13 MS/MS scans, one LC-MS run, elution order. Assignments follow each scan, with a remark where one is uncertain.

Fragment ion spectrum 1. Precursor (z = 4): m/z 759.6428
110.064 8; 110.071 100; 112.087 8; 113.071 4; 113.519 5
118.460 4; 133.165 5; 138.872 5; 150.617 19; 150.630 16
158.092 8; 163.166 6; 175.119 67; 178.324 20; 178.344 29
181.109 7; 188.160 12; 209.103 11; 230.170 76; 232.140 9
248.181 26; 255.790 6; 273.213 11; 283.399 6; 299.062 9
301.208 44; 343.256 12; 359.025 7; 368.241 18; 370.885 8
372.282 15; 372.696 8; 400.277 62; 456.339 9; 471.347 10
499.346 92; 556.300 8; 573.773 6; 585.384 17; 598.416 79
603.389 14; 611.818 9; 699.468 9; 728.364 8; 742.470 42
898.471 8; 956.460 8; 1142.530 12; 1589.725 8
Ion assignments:
  175.119 y1
  372.696 y7++
  301.208 b1
  400.277 b2
  499.346 b3
  598.416 b4
  368.241 b5++
  611.818 b10++
  158.092 y1-NH3
  556.300 y5-NH3
  273.213 a1
  372.282 a2
  471.347 a3
  181.109 internal-HA-CO
  209.103 internal-HA
  110.071 Imm-H
  112.087 Imm-R-NH3
  230.170 tag ion
Suggested sequence: (tmt)-AVVVHAGEDDLGRGGNQASVENGNAGRR picked at isotope +1
Confidence in the match: high
From protein: Extracellular superoxide dismutase [Cu-Zn] (SOD3, P08294); Protein positions: 177-204; Order not shown by the fragments: A6-D10, L11-E21, N22-R27

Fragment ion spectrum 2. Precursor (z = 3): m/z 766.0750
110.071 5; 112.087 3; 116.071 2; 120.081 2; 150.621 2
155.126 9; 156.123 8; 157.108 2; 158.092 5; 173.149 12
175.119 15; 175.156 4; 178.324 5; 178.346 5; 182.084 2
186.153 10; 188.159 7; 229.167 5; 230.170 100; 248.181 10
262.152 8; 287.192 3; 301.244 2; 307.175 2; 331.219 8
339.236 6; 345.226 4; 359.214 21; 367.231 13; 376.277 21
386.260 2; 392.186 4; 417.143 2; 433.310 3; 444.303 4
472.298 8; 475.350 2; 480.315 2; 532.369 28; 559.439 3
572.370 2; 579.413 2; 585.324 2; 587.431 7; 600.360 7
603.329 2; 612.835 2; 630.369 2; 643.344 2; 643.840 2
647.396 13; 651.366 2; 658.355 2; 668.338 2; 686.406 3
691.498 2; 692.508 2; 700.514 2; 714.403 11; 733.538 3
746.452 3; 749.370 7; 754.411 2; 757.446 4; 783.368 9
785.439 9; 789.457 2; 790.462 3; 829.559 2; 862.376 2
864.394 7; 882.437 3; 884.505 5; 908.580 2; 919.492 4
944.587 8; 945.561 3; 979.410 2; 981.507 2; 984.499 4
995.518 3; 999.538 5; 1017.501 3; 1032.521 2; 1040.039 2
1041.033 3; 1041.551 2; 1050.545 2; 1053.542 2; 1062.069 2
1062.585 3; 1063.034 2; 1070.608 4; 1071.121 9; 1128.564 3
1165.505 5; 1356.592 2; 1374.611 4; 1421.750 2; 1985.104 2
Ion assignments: no assignments
Suggested sequence: unidentified

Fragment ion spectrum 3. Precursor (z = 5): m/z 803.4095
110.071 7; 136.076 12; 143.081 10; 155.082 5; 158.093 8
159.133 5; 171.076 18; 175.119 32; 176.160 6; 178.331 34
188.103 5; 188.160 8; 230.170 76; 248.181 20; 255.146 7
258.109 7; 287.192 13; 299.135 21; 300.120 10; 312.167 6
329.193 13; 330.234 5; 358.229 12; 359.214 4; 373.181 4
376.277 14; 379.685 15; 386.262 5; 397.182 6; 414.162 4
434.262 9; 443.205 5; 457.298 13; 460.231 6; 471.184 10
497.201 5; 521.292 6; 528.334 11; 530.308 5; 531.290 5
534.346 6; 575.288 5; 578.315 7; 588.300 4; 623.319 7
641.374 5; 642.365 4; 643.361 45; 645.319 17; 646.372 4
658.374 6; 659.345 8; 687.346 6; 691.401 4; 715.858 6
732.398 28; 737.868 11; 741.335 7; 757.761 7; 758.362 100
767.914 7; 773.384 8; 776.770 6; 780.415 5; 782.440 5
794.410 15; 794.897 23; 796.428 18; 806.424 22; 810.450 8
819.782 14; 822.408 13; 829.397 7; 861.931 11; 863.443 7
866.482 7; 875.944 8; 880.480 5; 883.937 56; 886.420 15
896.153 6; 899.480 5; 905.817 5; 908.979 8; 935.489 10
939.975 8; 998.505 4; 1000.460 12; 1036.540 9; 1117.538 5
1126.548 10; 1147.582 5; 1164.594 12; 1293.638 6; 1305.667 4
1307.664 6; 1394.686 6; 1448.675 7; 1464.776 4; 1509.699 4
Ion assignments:
  175.119 y1
  329.193 y3
  460.231 y4
  588.300 y5
  645.319 y6
  758.362 y7
  379.685 y7++
  829.397 y8
  886.420 y9
  1000.460 y10
  287.192 b1
  434.262 b2
  521.292 b3
  578.315 b4
  691.401 b5
  806.424 b6
  863.443 b7
  646.372 b9++
  732.398 b11++
  767.914 b12++
  796.428 b13++
  880.480 b15++
  908.979 b16++
  757.761 b18+++
  776.770 b19+++
  819.782 b20+++
  158.093 y1-NH3
  255.146 y2-NH3
  312.167 y3-NH3
  443.205 y4-NH3
  741.335 y7-NH3
  258.109 internal-P(ox)GS
  299.135 internal-P(ox)GQ
  300.120 internal-GEP(ox)
  414.162 internal-P(ox)GEN
  471.184 internal-P(ox)GENG
  230.170 tag ion
Suggested sequence: (tmt)-GFSGLDGAK(tmt)GDAGPAGPK(tmt)GEP(ox)GSP(ox)GENGAP(ox)GQMGPR
Confidence in the match: moderate

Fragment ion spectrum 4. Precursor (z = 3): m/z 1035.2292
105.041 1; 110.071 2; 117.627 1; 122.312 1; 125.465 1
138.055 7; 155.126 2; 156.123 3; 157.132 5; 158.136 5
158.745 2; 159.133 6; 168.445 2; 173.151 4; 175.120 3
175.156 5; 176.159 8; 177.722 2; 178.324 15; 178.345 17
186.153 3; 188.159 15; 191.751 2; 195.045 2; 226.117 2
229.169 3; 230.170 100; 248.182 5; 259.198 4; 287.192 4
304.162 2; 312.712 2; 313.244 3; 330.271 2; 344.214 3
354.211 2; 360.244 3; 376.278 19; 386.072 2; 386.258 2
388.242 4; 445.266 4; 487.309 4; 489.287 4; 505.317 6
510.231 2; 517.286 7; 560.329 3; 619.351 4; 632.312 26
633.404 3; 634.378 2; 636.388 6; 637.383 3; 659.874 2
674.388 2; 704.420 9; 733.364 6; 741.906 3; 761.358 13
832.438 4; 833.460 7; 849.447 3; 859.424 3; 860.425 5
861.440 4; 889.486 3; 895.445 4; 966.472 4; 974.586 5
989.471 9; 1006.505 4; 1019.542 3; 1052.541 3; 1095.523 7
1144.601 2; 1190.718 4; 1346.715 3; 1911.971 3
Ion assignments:
  376.278 y1
  505.317 y2
  704.420 y4
  833.460 y5
  1190.718 y6
  287.192 b1
  388.242 b2
  517.286 b3
  632.312 b4
  761.358 b5
  860.425 b6
  989.471 b7
  1346.715 b8
  1911.971 b13
  487.309 y2-H2O
  636.388 y7-H2O++
  259.198 a1
  360.244 a2
  489.287 a3
  733.364 a5
  230.170 tag ion
Suggested sequence: (tmt)-GTEDEVEK(tmt)YSESVK(tmt)EAQEK(tmt) picked at isotope +2
Confidence in the match: very high
From protein: Tropomyosin beta chain (TPM2, P07951); Protein positions: 52-70; Order not shown by the fragments: Y9-V13, A16-Q17

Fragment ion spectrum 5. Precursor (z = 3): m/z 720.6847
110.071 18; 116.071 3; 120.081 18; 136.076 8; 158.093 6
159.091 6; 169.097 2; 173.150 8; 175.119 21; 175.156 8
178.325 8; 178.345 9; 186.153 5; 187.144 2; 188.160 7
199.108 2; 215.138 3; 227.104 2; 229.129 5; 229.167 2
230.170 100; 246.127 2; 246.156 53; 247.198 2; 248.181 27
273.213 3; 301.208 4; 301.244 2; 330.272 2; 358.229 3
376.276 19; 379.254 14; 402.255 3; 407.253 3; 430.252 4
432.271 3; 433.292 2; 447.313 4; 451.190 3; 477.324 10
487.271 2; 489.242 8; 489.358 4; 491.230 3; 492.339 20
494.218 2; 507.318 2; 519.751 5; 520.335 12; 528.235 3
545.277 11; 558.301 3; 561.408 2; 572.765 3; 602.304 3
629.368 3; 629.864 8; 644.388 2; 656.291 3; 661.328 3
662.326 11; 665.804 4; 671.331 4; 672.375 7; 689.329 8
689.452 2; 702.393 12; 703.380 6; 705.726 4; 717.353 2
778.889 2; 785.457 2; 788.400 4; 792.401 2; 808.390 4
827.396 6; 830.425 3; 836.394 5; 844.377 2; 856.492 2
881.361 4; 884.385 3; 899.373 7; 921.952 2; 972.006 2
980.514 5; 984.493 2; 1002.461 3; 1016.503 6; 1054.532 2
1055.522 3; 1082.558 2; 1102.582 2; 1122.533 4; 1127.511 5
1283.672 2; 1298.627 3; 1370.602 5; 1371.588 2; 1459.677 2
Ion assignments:
  175.119 y1
  246.156 y2
  489.242 y4
  717.353 y6
  491.230 y8++
  572.765 y9++
  808.390 y14++
  301.208 b1
  430.252 b2
  545.277 b3
  602.304 b4
  689.329 b5
  788.400 b6
  1016.503 b8
  158.093 y1-NH3
  229.129 y2-NH3
  1127.511 y9-NH3
  273.213 a1
  402.255 a2
  136.076 Imm-Y
  230.170 tag ion
Suggested sequence: (tmt)-AEDGSVIDYELIDQDAR with a sodium ion in place of a proton (+21.982 Da) (unlocalised)
Confidence in the match: high
From protein: Annexin A2 (ANXA2, P07355); Protein positions: 180-196

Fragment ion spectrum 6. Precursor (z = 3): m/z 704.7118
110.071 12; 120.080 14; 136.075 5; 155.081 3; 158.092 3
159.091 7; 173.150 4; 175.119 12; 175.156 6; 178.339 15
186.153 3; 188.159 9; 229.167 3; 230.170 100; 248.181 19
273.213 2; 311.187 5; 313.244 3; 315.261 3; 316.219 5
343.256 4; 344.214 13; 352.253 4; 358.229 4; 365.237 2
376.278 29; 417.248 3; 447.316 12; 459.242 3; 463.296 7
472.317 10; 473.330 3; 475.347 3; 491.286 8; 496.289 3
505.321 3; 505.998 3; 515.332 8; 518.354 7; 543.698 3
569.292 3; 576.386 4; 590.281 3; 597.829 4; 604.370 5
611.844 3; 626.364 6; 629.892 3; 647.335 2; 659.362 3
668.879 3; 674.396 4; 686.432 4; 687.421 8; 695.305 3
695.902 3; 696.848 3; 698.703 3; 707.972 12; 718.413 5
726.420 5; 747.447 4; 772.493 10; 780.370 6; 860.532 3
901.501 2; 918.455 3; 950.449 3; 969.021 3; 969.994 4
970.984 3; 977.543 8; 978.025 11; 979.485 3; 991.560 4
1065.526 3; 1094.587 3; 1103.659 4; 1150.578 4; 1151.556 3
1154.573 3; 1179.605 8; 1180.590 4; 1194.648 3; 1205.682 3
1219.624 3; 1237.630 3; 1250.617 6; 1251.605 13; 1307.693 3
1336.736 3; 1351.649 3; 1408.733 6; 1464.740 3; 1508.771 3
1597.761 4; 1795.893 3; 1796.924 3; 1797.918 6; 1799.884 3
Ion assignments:
  376.278 y1
  447.316 y2
  518.354 y3
  1307.693 y10
  1508.771 y12
  344.214 b1
  491.286 b2
  604.370 b3
  718.413 b4
  316.219 a1
  120.080 Imm-F
  159.091 Imm-W
  230.170 tag ion
Suggested sequence: (tmt)-NFINSPVAQADWAAK(tmt) with a sodium ion in place of a proton (+21.982 Da) (unlocalised)
Confidence in the match: high
From protein: Myosin-11 (MYH11, P35749); Protein positions: 19-33

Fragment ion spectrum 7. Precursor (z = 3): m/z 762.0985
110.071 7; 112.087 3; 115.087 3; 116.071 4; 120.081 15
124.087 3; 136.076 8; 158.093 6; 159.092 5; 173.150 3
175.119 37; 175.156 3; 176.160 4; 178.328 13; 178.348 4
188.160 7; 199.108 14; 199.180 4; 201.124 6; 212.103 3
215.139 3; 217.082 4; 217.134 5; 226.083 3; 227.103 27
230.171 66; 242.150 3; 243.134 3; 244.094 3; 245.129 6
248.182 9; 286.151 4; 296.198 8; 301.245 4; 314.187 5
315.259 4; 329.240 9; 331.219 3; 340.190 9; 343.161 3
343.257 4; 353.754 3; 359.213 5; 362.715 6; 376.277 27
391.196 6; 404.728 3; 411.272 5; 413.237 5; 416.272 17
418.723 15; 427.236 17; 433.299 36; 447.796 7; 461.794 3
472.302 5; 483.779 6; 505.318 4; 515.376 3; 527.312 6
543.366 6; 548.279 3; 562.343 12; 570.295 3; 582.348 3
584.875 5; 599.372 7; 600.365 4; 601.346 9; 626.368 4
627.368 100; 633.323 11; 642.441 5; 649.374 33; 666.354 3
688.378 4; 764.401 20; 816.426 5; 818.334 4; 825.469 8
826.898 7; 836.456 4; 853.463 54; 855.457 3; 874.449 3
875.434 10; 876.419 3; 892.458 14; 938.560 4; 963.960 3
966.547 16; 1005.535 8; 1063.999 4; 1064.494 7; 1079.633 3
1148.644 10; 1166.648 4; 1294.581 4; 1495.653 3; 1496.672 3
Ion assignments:
  376.277 y1
  433.299 y2
  562.343 y3
  649.374 y4
  764.401 y5
  892.458 y6
  1005.535 y7
  329.240 b1
  416.272 b2
  627.368 b4
  853.463 b6
  966.547 b7
  1079.633 b8
  874.449 y6-H2O
  875.434 y6-NH3
  1148.644 b9-H2O
  301.245 a1
  599.372 a4
  825.469 a6
  199.108 internal-PE-CO
  201.124 internal-LS
  212.103 internal-PN
  215.139 internal-EL-CO
  217.082 internal-SE
  227.103 internal-PE
  242.150 internal-LQ
  243.134 internal-EL
  244.094 internal-QN(deam)
  340.190 internal-PEL
  230.171 tag ion
Suggested sequence: (tmt)-VSPNPELLSLLQN(deam)SEGK(tmt)
Confidence in the match: very high
From protein: Synaptopodin-2 (SYNPO2, Q9UMS6); Protein positions: 704-720; Order not shown by the fragments: P3-N4, P5-E6, S9-L10

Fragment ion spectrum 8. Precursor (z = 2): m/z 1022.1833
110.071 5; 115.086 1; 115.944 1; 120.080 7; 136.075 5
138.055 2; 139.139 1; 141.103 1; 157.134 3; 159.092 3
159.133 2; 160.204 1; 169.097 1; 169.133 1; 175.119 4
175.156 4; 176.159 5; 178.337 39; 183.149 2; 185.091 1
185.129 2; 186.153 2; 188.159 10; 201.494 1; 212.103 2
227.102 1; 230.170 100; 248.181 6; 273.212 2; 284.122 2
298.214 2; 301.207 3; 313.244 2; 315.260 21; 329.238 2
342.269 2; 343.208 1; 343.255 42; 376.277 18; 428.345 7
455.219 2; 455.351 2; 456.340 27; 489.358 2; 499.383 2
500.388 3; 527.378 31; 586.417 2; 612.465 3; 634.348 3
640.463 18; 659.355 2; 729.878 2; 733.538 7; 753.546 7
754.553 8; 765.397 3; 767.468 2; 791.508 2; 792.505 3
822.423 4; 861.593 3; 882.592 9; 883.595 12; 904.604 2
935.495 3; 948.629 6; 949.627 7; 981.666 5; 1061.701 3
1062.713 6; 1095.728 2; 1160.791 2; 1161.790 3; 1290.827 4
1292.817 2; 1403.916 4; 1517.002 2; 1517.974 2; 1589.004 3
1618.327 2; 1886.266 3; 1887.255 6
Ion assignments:
  376.277 y1
  733.538 y2
  861.593 y3
  948.629 y4
  1160.791 y6
  343.255 b1
  456.340 b2
  527.378 b3
  640.463 b4
  753.546 b5
  882.592 b6
  981.666 b7
  1292.817 b10-NH3
  315.260 a1
  428.345 a2
  499.383 a3
  612.465 a4
  298.214 internal-IAL
  230.170 tag ion
  500.388 a3 M+1
  754.553 b5 M+1
  883.595 b6 M+1
  949.627 y4 M+1
  1161.790 y6 M+1
Suggested sequence: (tmt)-LIALLEVLSQK(tmt)K(tmt) picked at isotope +1
Confidence in the match: very high
From protein: Filamin-A (FLNA, P21333); Protein positions: 77-88; Order not shown by the fragments: none

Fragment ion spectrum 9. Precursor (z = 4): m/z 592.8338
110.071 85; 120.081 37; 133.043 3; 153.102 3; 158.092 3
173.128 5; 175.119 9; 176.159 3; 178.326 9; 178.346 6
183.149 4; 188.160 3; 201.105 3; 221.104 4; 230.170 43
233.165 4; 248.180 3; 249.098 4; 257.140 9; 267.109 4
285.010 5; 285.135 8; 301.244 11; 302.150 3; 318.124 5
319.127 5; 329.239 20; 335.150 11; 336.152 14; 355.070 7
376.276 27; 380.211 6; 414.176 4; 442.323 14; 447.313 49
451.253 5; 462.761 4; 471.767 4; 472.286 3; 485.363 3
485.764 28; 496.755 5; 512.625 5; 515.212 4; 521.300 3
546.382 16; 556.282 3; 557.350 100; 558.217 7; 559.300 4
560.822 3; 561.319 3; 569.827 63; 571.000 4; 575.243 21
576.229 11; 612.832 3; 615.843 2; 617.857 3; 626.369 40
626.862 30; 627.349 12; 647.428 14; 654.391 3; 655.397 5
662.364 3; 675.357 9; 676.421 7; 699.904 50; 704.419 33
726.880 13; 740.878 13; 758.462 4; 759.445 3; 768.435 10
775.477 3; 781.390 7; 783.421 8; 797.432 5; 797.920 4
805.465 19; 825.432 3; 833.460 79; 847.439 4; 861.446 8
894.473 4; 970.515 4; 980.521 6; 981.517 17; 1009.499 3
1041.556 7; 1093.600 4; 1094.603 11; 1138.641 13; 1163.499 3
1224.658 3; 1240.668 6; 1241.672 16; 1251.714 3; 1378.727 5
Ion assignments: no assignments
Suggested sequence: unassigned

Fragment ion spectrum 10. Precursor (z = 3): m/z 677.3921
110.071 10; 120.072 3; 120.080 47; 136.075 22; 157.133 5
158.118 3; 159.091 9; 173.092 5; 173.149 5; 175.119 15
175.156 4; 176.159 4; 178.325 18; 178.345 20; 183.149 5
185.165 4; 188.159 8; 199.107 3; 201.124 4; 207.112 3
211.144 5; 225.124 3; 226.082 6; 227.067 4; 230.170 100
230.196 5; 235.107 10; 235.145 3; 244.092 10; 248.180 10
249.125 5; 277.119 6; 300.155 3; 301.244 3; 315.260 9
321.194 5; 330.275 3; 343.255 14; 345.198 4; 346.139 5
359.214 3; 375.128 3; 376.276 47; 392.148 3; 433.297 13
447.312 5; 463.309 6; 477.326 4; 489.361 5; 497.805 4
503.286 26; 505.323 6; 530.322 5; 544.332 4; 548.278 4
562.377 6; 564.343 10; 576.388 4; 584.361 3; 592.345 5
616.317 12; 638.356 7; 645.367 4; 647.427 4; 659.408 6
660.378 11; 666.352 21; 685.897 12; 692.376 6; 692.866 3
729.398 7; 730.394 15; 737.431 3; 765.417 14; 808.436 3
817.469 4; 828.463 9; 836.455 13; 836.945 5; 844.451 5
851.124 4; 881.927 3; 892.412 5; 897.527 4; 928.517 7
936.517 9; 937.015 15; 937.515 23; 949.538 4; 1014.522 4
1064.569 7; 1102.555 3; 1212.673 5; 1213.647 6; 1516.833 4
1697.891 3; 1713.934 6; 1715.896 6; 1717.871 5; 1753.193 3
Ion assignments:
  376.276 y1
  463.309 y2
  576.388 y3
  647.427 y4
  897.527 y6
  685.897 y10++
  844.451 y13++
  343.255 b1
  660.378 b4
  315.260 a1
  120.080 Imm-F
  230.170 tag ion
Suggested sequence: (tmt)-LTTDFNVIVEALSK(tmt) + a sodium ion in place of a proton (+21.982 Da) (site open)
Confidence in the match: high
From protein: Lupus La protein (SSB, P05455); Protein positions: 61-74

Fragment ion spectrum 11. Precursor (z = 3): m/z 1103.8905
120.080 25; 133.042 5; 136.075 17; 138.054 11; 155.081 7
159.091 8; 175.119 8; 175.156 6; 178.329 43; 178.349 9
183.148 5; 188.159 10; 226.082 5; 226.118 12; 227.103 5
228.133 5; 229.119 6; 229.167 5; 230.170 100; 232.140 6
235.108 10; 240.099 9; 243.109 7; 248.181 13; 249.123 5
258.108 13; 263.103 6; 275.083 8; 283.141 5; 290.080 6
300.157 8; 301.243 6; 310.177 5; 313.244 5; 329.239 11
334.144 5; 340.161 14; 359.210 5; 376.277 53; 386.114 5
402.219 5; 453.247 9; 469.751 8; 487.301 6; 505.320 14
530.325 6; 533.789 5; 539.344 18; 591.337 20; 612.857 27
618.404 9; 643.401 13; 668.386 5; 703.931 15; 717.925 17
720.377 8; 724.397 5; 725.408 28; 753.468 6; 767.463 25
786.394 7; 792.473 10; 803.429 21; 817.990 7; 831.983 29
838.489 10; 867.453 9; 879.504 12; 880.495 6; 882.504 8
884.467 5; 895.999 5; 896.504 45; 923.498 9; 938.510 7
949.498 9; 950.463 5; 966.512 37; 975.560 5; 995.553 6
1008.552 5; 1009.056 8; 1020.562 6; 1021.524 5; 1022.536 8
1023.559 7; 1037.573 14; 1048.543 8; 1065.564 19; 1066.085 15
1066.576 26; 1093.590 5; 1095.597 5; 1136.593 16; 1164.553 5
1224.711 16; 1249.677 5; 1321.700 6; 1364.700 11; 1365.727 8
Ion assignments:
  376.277 y1
  505.320 y2
  618.404 y3
  792.473 y5
  879.504 y6
  966.512 y7
  1037.573 y8
  487.301 b2
  923.498 b5
  1022.536 b6
  1093.590 b7
  1321.700 b9
  949.498 y7-NH3
  453.247 b5-H2O++
  300.157 internal-ALD
  120.080 Imm-F
  133.042 Imm-C(cam)
  136.075 Imm-Y
  230.170 tag ion
Suggested sequence: EK(tmt)LC(cam)YVALDFEQEM(ox)ATVASSSSLEK(tmt)
Confidence in the match: very high
From protein: POTE ankyrin domain family member F (POTEF, A5A3E0); Protein positions: 914-938; Order not shown by the fragments: E1-K2, L3-Y5, L8-D9, F10-V17

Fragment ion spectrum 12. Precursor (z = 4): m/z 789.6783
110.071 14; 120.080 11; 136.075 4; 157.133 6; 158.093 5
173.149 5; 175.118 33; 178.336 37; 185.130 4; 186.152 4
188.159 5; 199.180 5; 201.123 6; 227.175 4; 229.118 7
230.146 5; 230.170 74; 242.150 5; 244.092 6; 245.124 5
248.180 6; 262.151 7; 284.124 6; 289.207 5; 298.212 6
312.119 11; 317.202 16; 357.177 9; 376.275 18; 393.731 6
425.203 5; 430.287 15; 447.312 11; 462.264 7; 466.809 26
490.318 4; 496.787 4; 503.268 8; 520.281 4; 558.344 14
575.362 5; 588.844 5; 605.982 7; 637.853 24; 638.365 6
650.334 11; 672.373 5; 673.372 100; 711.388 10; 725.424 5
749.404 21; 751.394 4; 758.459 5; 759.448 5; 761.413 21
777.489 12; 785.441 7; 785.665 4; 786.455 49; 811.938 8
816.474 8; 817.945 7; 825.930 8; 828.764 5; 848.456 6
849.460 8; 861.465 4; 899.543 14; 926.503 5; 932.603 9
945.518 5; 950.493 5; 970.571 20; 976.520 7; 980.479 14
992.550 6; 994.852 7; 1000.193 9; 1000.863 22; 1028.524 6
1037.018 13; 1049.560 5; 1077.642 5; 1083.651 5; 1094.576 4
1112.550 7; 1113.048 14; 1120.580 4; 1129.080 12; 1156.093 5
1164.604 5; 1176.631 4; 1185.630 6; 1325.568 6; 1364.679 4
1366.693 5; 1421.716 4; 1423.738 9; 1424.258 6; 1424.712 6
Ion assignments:
  175.118 y1
  262.151 y2
  462.264 y4
  932.603 y6
  466.809 y6++
  588.844 y8++
  817.945 y12++
  980.479 y15++
  1037.018 y16++
  1129.080 y18++
  1185.630 y19++
  317.202 b1
  430.287 b2
  558.344 b3
  673.372 b4
  786.455 b5
  899.543 b6
  970.571 b7
  1083.651 b8
  158.093 y1-NH3
  245.124 y2-NH3
  1120.580 y18-NH3++
  1176.631 y19-H2O++
  289.207 a1
  758.459 a5
  298.212 internal-IIA
  357.177 internal-LQD
  230.170 tag ion
Suggested sequence: (tmt)-SLQDIIAILGMDELSEEDK(tmt)LTVSR + a sodium ion in place of a proton (+21.982 Da) (site open)
Confidence in the match: high
From protein: ATP synthase F(1) complex subunit beta, mitochondrial (ATP5F1B, P06576); Protein positions: 433-456

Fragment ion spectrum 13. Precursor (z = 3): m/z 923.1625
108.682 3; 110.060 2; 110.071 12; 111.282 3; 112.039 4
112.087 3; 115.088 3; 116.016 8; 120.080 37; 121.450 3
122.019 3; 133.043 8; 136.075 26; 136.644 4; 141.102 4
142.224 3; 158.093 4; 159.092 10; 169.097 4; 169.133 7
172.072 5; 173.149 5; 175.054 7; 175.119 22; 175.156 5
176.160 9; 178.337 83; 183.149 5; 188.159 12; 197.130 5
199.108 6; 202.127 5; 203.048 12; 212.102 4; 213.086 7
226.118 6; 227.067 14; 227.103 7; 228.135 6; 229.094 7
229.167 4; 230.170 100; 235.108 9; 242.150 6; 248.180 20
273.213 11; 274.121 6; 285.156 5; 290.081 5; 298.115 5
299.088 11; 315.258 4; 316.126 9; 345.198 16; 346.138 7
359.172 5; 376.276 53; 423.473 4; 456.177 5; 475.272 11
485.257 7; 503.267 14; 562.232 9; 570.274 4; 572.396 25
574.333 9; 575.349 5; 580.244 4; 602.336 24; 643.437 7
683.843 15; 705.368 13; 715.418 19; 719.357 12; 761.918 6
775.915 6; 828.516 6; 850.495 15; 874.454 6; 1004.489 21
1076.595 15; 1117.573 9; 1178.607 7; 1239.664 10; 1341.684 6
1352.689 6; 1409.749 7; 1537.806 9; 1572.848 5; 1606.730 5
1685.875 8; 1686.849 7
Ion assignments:
  376.276 y1
  572.396 y3
  643.437 y4
  828.516 y6
  1076.595 y8
  1239.664 y9
  1537.806 y12
  345.198 b1
  503.267 b3
  602.336 b4
  715.418 b5
  1004.489 b7
  1117.573 b8
  485.257 b3-H2O
  475.272 a3
  133.043 Imm-C(cam)
  136.075 Imm-Y
  230.170 tag ion
Suggested sequence: (tmt)-DGTVLC(cam)ELINALYPEGQAPVK(tmt) and a sodium ion in place of a proton (+21.982 Da), position not fixed by the fragments
Confidence in the match: high
From protein: Transgelin-2 (TAGLN2, P37802); Protein positions: 58-78

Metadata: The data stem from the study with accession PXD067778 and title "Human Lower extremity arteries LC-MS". This sample is of Homo sapiens origin. The study screens proteins in lower extremity arteries from patients with type 2 diabetes and from non-diabetic controls to find therapeutic targets for diabetic vascular complications. Three diabetic and three control artery samples, obtained at amputation, were labelled with a 6-plex TMT and measured together in repeated injections. The protein sample was treated with trypsin for digestion. Instrument = TripleTOF 5600; fragmentation = HCD.